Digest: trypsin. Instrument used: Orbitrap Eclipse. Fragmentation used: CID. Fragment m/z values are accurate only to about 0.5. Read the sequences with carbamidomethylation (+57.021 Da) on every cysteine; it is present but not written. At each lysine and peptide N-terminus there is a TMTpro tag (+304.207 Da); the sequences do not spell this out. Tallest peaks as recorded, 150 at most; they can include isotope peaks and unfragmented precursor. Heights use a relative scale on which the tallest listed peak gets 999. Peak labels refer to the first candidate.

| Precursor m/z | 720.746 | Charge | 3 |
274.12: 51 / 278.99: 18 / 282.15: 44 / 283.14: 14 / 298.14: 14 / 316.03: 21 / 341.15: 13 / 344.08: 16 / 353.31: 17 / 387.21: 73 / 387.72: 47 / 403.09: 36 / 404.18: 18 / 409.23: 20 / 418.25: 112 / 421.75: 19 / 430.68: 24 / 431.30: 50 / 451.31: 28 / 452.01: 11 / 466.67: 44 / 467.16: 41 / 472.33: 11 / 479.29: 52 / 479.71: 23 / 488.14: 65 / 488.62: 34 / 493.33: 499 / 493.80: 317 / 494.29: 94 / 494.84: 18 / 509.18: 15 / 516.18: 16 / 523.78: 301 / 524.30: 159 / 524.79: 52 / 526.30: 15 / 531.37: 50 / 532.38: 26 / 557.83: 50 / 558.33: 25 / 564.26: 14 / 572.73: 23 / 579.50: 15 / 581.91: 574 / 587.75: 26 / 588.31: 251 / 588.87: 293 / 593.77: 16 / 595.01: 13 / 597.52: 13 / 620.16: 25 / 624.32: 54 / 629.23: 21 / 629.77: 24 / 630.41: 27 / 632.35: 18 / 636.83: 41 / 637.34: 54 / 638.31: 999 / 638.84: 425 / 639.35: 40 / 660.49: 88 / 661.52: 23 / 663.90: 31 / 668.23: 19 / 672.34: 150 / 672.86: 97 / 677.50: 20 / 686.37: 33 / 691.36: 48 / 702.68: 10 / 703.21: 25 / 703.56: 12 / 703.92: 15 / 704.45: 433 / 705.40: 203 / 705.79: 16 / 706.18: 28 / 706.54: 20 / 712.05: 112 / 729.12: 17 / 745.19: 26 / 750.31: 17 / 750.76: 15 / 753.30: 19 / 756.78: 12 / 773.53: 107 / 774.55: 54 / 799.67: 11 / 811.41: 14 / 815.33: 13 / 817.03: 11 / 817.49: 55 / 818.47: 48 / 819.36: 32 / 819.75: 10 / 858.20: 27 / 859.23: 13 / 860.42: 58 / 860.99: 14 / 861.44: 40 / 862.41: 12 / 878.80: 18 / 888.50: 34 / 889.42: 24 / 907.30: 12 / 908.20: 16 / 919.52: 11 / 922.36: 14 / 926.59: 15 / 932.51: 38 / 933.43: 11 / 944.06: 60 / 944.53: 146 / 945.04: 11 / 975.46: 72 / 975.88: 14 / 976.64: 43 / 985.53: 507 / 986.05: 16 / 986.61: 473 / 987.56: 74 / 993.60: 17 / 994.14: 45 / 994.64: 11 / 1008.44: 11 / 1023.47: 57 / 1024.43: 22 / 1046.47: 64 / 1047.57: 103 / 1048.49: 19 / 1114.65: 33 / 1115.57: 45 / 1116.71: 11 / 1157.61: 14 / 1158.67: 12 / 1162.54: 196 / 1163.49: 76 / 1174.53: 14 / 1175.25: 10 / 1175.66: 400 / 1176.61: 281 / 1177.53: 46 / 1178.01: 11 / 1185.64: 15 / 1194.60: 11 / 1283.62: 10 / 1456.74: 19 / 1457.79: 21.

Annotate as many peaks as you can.
y2 +VR 274.12; y3 +I 387.21; y6 +PYG 704.45; y7 +L 817.49; y8 +A 888.50; y9 +P 985.53; y9^2+ 493.33; y10 +E 1114.65; y10^2+ 557.83; b1 +L 418.25; b2 +I 531.37; b3 +E 660.49; b4 +I 773.53; b7^2+ +SDA 523.78; b8 +E 1175.66; b8^2+ 588.31; b9^2+ +P 636.83; b10^2+ +A 672.34; b15^2+ 944.06; b3 13C 661.52; y6 13C 705.40; b4 13C 774.55; y8 13C 889.42; b8 13C 1176.61

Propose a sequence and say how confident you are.
LIEISDAEPALPYGIVR
Posterior probability: 99%

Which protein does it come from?
Enolase (eno, A0A291QCA6), residues 406 to 422.